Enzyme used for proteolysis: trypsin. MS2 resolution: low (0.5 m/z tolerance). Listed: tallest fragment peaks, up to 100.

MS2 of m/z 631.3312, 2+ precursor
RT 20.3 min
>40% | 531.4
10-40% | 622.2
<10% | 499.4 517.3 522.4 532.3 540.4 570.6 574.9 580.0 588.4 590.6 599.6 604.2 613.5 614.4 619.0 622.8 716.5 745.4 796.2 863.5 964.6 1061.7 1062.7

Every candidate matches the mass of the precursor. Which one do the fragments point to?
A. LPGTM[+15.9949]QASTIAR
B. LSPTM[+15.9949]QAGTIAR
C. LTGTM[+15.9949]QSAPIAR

Option: B; peptide: LSPTM[+15.9949]QAGTIAR. Per candidate, the matched b and y ions number 1 for A, 9 for B and 2 for C.

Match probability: 0.99
What each peak is:
517.3 → y5
1061.7 → y10
531.4 → y10^2+
574.9 → y11^2+
745.4 → b7
499.4 → y5-H2O
522.4 → y10-H2O^2+
622.2 → p-H2O^2+
1062.7 → y10 M+1